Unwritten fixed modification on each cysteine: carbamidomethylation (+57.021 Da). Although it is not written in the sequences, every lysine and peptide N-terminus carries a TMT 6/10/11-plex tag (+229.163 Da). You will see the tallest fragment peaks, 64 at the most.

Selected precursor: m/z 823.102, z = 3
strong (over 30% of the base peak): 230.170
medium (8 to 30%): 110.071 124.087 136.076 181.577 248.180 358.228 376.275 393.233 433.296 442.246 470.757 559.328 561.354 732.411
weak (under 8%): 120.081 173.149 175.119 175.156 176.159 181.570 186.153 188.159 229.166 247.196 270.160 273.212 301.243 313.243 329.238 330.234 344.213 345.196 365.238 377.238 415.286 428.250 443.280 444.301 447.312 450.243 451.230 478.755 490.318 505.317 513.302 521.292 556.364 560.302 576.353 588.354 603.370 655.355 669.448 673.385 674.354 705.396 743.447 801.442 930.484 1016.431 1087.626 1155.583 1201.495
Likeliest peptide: QW[Oxidation]LQEIDRYASENVNK
Estimated probability: 90%
Mods: oxidation on W2 | Matched intensity: 35% | Cleavages seen: 8 of 15 | Neutral mass: 2466.284 Da | Residues whose order the peaks leave open: I6-D7, R8-V14
Peaks accounted for: 136.076 immonium Y; 230.170 intact tag; 330.234 a1; 358.228 b1; 376.275 y1; 490.318 y2; 560.302 b2; 655.355 y9^2; 673.385 b3; 801.442 b4; 930.484 b5

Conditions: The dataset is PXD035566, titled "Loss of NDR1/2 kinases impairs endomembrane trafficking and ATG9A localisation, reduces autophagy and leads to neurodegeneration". Material from Mus musculus was analysed. Hippocampus lysis, trypsin digestion, TMT 10-plex labelling, pooling, C18 cleanup, sequential TiO2/Fe-NTA phosphoenrichment (flow-through for total proteome), high-pH reversed-phase fractionation; DDA on Orbitrap Eclipse with HCD MS2 or SPS MS3. Conditions of this sample: strain: C57BL/6J background; material: hippocampus; time: postnatal day 20; extract: total proteome (phospho-enrichment flow-through), high-pH reversed-phase fraction; tmt mix: 5 control and 5 Ndr1/2 double knockout hippocampi; fraction: high-pH fraction 4. Protein cleavage by trypsin. The mass spectrometer used was Orbitrap Eclipse, with HCD as the fragmentation method.